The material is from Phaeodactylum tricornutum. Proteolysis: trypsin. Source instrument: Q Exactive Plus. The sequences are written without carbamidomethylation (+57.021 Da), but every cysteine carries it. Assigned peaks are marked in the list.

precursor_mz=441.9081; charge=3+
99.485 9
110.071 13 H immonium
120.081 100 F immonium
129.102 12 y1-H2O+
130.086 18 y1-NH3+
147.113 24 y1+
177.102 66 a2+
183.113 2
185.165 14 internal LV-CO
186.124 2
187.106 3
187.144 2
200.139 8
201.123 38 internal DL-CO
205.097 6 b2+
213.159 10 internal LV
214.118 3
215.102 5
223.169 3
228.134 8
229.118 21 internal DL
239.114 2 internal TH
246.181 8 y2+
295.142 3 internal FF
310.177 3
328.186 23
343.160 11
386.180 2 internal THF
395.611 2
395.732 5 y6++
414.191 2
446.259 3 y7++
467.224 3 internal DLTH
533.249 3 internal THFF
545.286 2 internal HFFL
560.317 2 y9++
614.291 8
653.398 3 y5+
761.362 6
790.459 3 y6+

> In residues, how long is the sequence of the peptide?
11 residues long.

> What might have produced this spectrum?
GFDLTHFFLVK, 99%

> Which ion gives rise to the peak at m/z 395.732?
The ion observed at m/z 395.732 is y6++. It represents the last 6 residues (HFFLVK), charge 2+.